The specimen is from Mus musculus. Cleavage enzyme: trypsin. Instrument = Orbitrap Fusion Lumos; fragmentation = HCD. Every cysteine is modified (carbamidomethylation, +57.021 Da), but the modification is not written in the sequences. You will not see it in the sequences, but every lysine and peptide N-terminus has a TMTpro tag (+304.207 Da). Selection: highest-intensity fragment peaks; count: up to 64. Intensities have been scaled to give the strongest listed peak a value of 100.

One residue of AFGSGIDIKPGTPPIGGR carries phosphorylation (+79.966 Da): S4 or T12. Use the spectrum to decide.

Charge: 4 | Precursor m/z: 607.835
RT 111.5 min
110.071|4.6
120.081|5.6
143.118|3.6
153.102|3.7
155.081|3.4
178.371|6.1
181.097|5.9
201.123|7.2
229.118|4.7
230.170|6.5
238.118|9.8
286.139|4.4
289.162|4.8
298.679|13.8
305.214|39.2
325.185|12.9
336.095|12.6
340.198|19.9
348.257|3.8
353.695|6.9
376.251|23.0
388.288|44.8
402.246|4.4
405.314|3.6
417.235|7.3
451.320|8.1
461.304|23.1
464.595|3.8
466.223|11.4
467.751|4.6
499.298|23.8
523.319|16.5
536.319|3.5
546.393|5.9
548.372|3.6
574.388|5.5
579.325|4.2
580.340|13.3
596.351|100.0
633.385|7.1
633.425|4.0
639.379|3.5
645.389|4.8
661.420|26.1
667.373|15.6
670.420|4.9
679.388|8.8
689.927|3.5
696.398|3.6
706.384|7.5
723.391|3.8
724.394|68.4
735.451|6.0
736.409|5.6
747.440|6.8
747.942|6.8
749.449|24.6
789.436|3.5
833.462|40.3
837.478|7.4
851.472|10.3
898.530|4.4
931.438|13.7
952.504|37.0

The modification is located at T12, i.e. AFGSGIDIKPGT(+79.97)PPIGGR. b_5 at 724.394, b_9++ at 749.449 and b_7 at 952.504 can be matched with the modification on T12, but not with it on S4.

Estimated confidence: near certain, 99%
Matched peaks: 120.081 -> imm F, 155.081 -> int(PG), 201.123 -> int(ID-CO), 229.118 -> int(ID), 286.139 -> int(GID), 289.162 -> y_3, 298.679 -> y_6++, 305.214 -> intact tag, 325.185 -> int(PIGG), 336.095 -> int(PGT(+79.97)), 340.198 -> y_7-H3PO4++, 348.257 -> a_1, 376.251 -> b_1, 402.246 -> y_4, 417.235 -> y_9-H3PO4++, 466.223 -> y_9++, 499.298 -> y_5, 523.319 -> b_2, 546.393 -> int(IK), 579.325 -> y_6-NH3, 580.340 -> b_3, 596.351 -> y_6, 633.385 -> y_10-H3PO4++, 639.379 -> a_4, 661.420 -> int(DIK), 667.373 -> b_4, 679.388 -> y_7-H3PO4, 689.927 -> y_11-H3PO4++, 696.398 -> a_5, 706.384 -> b_5-H2O, 724.394 -> b_5, 736.409 -> y_8-H3PO4, 747.440 -> y_12-H3PO4++, 747.942 -> y_12-H3PO4++ isotope, 749.449 -> b_9++, 833.462 -> y_9-H3PO4, 837.478 -> b_6, 931.438 -> y_9, 952.504 -> b_7